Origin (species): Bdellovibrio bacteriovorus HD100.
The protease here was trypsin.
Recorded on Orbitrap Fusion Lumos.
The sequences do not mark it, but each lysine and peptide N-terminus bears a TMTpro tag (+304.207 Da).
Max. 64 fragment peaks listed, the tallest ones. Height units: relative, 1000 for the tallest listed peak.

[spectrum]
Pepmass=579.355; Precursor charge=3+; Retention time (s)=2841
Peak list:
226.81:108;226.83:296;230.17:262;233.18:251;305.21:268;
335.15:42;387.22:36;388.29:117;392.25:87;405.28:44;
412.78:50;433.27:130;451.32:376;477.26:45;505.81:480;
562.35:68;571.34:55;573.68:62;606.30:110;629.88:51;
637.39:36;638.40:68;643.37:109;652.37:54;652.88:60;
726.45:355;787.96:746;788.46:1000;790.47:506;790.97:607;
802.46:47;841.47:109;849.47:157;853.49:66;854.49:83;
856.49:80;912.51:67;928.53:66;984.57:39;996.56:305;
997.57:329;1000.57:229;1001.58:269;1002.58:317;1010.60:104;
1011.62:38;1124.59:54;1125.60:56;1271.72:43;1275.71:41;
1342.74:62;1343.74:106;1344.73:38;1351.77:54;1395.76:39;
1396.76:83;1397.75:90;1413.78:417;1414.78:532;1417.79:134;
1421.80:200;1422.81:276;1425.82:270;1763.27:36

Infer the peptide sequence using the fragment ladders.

Neutral precursor mass: 1735.043 Da, from m/z 579.355 at charge 3+.

y series, reading in from the C-terminus, initial value water plus a proton (19.018):
y1 451.32: +432.30 = K(+304.21)
y3 726.45: +275.13 = possibly F + Q (order not shown)
y4 841.47: +115.02 = D
y5 912.51: +71.04 = A
Last y ion to MH+: 823.54 = possibly K(+304.21) + S, after taking off the terminal +304.21 (order not shown)

b ions read from the N-terminal end; the starting point is a proton (1.007):
b1 392.25: +391.24 = S with the terminal +304.21
b 1010.60: +618.35 = residues not identified by this step
Last b ion to whole peptide (MH+, less water): 707.44 = residues not identified by this step

Between the cleavages of b 392.25 and y 912.51, by the precursor mass: 432.30 = K(+304.21)

So far the sequence reads SKAD<gap 275.13>K, with masses in place of the unread parts.

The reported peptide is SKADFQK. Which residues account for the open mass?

275.13: FQ, 275.127 by calculation
Peptide mass: 1735.045 Da (calculated).

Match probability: 0.99
What each peak is:
305.21 tag ion
392.25 b1
412.78 b2²⁺
451.32 y1
505.81 b4²⁺
562.35 y2-NH3
573.68 parent-NH3³⁺
643.37 b6²⁺
726.45 y3
841.47 y4
912.51 y5
1010.60 b4